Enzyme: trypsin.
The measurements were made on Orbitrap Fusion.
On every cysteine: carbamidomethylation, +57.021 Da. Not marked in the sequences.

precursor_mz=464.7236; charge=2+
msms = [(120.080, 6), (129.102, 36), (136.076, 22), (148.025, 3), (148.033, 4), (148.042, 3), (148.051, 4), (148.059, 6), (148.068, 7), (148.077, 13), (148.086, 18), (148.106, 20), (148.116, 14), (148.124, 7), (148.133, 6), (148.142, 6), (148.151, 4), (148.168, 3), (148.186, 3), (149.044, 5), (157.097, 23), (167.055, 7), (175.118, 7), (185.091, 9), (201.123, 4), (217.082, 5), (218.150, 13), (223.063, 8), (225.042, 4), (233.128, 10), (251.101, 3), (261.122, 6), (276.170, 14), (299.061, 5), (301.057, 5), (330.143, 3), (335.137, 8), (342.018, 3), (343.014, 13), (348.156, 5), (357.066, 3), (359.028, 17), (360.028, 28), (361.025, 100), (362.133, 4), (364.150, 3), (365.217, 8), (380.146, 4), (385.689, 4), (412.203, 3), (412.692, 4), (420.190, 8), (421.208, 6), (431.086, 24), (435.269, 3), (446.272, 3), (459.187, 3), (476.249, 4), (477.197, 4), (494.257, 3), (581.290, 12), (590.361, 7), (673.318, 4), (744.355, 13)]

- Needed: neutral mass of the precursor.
  927.433 Da, i.e. (m/z − 1.00728) × 2.

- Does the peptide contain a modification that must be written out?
  No modifications to list.

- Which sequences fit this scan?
  SPYSEFKA, probability 99%

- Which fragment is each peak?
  [(218.150, "y2 +KA"), (365.217, "y3 +F"), (494.257, "y4 +E"), (581.290, "y5 +S"), (744.355, "y6 +Y"), (421.208, "y7^2 +P"), (185.091, "b2 +SP"), (348.156, "b3 +Y"), (201.123, "y2-NH3"), (476.249, "y4-H2O"), (412.203, "y7-H2O^2"), (412.692, "y7-NH3^2"), (330.143, "b3-H2O"), (157.097, "a2"), (362.133, "internal YSE-H2O"), (364.150, "internal SEF"), (380.146, "internal YSE"), (477.197, "internal PYSE"), (120.080, "F immonium"), (136.076, "Y immonium")]

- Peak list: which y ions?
  y2, y3, y4, y5, y6 and y7.

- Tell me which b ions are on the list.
  b2 and b3.

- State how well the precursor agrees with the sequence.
  The expected m/z is 464.7242, making the error -1.2 ppm.

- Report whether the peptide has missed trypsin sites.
  Cleavage did not occur after K7; the total is 1.